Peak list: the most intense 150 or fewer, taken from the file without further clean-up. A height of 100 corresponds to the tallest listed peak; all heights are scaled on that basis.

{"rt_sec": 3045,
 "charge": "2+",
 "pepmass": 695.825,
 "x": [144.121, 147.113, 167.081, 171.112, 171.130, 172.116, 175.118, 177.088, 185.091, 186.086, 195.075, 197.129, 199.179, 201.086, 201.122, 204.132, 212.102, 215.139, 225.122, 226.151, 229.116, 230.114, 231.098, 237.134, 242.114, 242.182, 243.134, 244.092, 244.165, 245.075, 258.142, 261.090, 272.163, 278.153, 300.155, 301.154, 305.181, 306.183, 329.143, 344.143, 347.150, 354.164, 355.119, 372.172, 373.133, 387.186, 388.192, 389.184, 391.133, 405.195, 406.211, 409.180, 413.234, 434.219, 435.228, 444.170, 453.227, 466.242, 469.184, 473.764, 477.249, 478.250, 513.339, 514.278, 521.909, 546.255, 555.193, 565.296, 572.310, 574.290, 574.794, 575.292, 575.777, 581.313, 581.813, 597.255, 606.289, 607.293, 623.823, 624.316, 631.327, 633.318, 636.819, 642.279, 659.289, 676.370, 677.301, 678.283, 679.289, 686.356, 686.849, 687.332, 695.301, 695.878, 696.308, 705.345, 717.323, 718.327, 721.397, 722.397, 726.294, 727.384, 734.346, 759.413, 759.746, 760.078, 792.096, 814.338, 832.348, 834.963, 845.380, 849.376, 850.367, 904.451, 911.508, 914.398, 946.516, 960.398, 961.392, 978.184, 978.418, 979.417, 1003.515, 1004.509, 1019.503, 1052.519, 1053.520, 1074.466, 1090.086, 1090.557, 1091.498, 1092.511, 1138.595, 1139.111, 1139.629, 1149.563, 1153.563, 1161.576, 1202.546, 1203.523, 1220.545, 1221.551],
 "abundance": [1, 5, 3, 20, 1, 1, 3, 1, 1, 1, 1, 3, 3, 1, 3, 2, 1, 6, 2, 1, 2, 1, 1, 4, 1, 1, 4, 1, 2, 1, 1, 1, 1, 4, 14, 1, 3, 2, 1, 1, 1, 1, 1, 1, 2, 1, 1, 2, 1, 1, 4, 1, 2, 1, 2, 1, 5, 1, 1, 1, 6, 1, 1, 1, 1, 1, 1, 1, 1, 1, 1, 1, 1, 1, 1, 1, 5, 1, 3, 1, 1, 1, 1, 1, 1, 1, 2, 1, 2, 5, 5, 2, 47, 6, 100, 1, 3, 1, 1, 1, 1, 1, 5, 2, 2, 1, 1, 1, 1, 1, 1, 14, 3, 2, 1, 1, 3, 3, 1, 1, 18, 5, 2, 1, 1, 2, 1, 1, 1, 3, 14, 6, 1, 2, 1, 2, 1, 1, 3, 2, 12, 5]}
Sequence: AVELEDQEAQMK
Certainty: 99%
Formula: C57H95N15O23S | Theoretical neutral mass: 1389.6446 Da | Matched intensity: 38% | Bonds covered: 10 of 11 | Residues whose order the peaks leave open: A1-V2
Peak labels:
  147.113 y1
  171.112 b2
  172.116 b2 iso1
  201.086 int(EA)
  201.122 int(VE-CO)
  215.139 int(EL-CO)
  225.122 int(EL-H2O)
  229.116 int(VE)
  243.134 int(EL)
  244.092 int(DQ)
  245.075 int(ED)
  272.163 a3
  278.153 y2
  300.155 b3
  329.143 int(QEA)
  373.133 int(EDQ)
  389.184 y3-NH3
  406.211 y3
  413.234 b4
  444.170 int(DQEA)
  477.249 y4
  478.250 y4 iso1
  546.255 y9++
  606.289 y5
  607.293 y5 iso1
  717.323 y6-NH3
  718.327 y6-NH3 iso1
  734.346 y6
  832.348 y7-NH3
  849.376 y7
  960.398 y8-H2O
  978.418 y8
  979.417 y8 iso1
  1074.466 y9-NH3
  1091.498 y9
  1092.511 y9 iso1
  1203.523 y10-NH3
  1220.545 y10
  1221.551 y10 iso1

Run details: Sample species: Cricetulus griseus. Conditions of this sample: strain: CHO-K1 (monoclonal antibody producing); material: cells; medium: SFM-II; treatment: 37 °C (no shift). The enzyme used for digestion was trypsin. Instrument: Orbitrap Eclipse (fragmentation by HCD).